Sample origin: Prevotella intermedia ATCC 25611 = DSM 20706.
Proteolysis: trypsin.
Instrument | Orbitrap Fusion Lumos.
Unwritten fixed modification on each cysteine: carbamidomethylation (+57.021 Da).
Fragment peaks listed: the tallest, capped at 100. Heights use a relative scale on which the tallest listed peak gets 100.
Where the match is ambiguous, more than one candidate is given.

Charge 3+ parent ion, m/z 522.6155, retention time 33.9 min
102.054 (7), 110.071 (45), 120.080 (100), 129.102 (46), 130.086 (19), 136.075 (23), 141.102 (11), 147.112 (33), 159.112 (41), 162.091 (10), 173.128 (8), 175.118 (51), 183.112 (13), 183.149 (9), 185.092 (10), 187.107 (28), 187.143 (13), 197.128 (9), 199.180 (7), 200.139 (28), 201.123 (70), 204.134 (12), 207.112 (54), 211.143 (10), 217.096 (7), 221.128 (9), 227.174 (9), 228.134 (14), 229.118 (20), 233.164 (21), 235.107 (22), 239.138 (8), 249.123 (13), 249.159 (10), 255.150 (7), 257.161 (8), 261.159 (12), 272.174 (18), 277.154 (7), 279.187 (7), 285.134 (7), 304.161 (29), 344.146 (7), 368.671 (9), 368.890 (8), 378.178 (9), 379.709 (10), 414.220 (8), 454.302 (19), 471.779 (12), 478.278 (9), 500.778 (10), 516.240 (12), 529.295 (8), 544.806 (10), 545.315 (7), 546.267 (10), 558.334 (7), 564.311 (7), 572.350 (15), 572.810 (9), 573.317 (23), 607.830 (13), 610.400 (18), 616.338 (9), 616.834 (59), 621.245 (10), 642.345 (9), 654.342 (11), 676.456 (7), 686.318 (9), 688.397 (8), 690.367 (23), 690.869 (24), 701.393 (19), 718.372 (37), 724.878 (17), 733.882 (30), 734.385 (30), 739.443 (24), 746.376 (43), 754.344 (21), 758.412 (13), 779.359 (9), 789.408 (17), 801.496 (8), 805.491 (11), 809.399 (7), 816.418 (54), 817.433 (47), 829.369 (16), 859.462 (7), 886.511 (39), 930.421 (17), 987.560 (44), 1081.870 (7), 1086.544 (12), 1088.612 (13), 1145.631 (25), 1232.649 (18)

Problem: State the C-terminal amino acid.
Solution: Lysine [K].

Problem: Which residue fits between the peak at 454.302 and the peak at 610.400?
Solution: The residue matching the gap of 156.098 is arginine (R), residue mass 156.101.

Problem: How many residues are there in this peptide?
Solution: 14 residues in total.

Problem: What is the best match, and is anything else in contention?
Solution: VSFSGTTFERPPLK
Certainty: firm

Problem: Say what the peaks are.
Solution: 102.054 -> imm(E), 120.080 -> imm(F), 129.102 -> y1-H2O, 130.086 -> y1-NH3, 147.112 -> y1, 159.112 -> a2, 187.107 -> b2, 454.302 -> y4, 544.806 -> y9²⁺, 564.311 -> y10-H2O²⁺, 573.317 -> y10²⁺, 607.830 -> y11-H2O²⁺, 610.400 -> y5, 616.834 -> y11²⁺, 690.367 -> y12²⁺, 690.869 -> y12²⁺+i, 724.878 -> y13-H2O²⁺, 733.882 -> y13²⁺, 734.385 -> y13²⁺+i, 739.443 -> y6, 886.511 -> y7, 987.560 -> y8, 1088.612 -> y9, 1145.631 -> y10, 1232.649 -> y11
Apparently also in the isolation window: DLDENGIIR [z=2] - 175.118 -> y1, 229.118 -> b2, 344.146 -> b3, 572.350 -> y5, 701.393 -> y6, 816.418 -> y7